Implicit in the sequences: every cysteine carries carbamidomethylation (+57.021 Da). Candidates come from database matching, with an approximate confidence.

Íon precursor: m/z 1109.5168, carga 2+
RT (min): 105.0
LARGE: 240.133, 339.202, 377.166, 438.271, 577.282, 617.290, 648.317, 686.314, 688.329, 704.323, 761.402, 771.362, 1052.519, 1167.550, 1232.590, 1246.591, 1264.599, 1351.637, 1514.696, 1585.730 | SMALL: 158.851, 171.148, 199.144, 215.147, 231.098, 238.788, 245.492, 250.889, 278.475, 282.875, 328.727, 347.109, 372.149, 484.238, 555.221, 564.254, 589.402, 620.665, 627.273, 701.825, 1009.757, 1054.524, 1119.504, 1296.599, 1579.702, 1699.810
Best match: GTITEMAYSPN(+0.98)GAYLATVDDK
Est. probability: 99%
Molecular formula: C96H148N22O36S | Calculated mass: 2217.0147 Da | Precursor mass error: +1.9 ppm | Intensity explained: 55% | Protein: WD repeat domain 1 (WDR1, A0A671UEA4) | Protein positions: 486-506 | Stretches of unproven order: G1-M6, G12-Y14, T17-V18, D19-K21
Labelled peaks:
- internal-TE, 231.098
- y3, 377.166
- b5-H2O, 484.238
- y5, 577.282
- internal-PN(+0.98)GAYL, 617.290
- y6, 648.317
- b7-H2O, 686.314
- b7, 704.323
- y7, 761.402
- y10, 1052.519
- y11, 1167.550
- y12-H2O, 1246.591
- y12, 1264.599
- y13, 1351.637
- y14, 1514.696
- y15, 1585.730

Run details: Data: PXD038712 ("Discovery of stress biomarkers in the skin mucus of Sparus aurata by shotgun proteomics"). This one is from Sparus aurata. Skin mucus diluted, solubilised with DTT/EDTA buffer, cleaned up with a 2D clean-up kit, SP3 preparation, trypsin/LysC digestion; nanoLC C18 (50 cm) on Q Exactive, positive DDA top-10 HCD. The sample: material: skin mucus; treatment: hypoxia. Peptides were generated by digestion with trypsin. Source instrument: Q Exactive.